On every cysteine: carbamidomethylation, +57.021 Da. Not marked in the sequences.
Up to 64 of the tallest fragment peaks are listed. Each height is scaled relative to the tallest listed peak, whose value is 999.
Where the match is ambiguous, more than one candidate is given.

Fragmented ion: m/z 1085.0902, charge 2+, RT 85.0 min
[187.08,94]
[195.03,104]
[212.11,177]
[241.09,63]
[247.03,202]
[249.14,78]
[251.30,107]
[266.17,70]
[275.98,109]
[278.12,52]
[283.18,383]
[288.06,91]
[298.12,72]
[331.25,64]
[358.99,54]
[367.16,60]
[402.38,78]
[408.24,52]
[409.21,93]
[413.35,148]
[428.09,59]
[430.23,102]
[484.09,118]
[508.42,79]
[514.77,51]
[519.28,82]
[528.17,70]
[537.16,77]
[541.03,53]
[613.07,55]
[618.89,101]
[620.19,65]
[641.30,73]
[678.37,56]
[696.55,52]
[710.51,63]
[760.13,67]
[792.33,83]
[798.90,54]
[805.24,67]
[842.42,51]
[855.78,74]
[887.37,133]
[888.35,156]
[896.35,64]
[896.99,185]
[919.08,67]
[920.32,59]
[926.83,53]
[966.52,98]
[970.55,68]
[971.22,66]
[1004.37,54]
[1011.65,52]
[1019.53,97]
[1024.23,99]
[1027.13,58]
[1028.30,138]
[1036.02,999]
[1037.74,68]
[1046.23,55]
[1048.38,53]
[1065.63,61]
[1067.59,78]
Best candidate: NPAFKPVLVVIQAGDDNLMK [very strong]
Modifications: none | Calculated monoisotopic mass: 2168.1664 Da | Precursor error: -0.2 ppm | Cleavages seen: 9 of 19 | From protein: Monofunctional C1-tetrahydrofolate synthase, mitochondrial (Mthfd1l, Q3V3R1) | Protein's organism: Mus musculus | Precursor neutral mass: 2168.166 Da | Stretches of unproven order: K5-V9, I11-A13, G14-D15, D16-L18, M19-K20
Fragment annotation: b3+ 283.18 | b2+ 212.11 | y19++ 1028.30 | b2-NH3+ 195.03 | b4+ 430.23 | b9+ 966.52 | y7+ 792.33 | b3-NH3+ 266.17 | y5+ 620.19 | b10+ 1065.63 | y2+ 278.12

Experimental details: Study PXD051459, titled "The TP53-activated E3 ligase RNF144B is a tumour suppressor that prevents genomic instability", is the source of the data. Origin (species): Mus musculus. Recorded for this sample: material: oncogene-expressing (E1A, HRas G12V) mouse embryonic fibroblasts; genotype: Rnf144b knockdown (shRNA); medium: DMEM with 10% FBS. Enzymatic digestion was performed using trypsin. Acquired on Orbitrap Eclipse with HCD. Fragments were measured at unit resolution, so match them within 0.5 m/z.